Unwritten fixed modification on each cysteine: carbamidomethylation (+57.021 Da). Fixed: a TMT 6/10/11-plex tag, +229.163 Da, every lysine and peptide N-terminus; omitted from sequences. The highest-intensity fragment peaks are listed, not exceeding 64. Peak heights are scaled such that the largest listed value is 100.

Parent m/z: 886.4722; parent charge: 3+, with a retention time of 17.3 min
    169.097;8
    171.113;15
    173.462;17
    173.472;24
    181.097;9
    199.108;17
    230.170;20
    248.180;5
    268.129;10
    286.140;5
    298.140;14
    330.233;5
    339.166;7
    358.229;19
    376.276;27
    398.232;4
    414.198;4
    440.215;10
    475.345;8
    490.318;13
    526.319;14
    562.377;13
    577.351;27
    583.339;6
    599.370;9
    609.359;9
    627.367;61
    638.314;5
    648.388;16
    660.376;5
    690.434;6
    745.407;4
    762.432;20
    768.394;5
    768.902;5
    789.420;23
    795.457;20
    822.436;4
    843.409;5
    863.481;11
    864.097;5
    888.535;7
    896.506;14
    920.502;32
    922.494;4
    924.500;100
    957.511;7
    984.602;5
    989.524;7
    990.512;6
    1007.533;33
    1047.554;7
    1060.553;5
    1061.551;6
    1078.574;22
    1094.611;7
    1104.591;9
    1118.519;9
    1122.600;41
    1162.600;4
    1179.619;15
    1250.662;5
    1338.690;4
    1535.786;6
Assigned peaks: 376.276 = y_1 +K, 490.318 = y_2 +N, 577.351 = y_3 +S, 648.388 = y_4 +A, 762.432 = y_5 +N, 863.481 = y_6 +T, 920.502 = y_7 +G, 1007.533 = y_8 +S, 1078.574 = y_9 +A, 1179.619 = y_10 +T, 1250.662 = y_11 +A, 1535.786 = y_14 +PTS, 768.394 = y_14 2+, 358.229 = b_2 +GA, 526.319 = b_4 +PA, 627.367 = b_5 +T, 795.457 = b_7 +PA, 924.500 = b_8 +E, 1122.600 = b_10 +PT, 745.407 = y_5-NH3, 989.524 = y_8-H2O, 990.512 = y_8-NH3, 1060.553 = y_9-H2O, 1061.551 = y_9-NH3, 1162.600 = y_10-NH3, 609.359 = b_5-H2O, 1104.591 = b_10-H2O, 330.233 = a_2, 599.370 = a_5, 896.506 = a_8, 1094.611 = a_10, 169.097 = int(AP), 171.113 = int(TP-CO), 181.097 = int(TP-H2O), 199.108 = int(TP), 268.129 = int(PTS-H2O), 286.140 = int(PTS), 298.140 = int(PAE), 230.170 = whole tag, 768.902 = y_14 2+ isotope
Suggested sequence: GAPATPAEPTPTSATASGTNASNK (confidence 90%)
Modified residues: only the fixed ones
Theoretical neutral mass: 2656.3710 Da
Precursor error: +8.9 ppm
Intensity explained: 78%
Backbone bonds with an ion: 17 of 23
Taxon: Chaetomium thermophilum
Stretches of unproven order: G1-A2, P3-A4, P6-A7, P9-T10, P11-S13

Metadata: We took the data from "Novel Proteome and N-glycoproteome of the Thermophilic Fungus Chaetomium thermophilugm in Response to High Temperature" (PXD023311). This one is from Thermochaetoides thermophila. The sample: strain: CGMCC 3.17990; material: mycelium; medium: CCM medium; time: 3 days growth; temperature: 30, 50 and 55 °C mixed in one TMT set; fraction: 1. Proteins were subjected to digestion with trypsin. Spectra from Q Exactive Plus, fragmentation method HCD.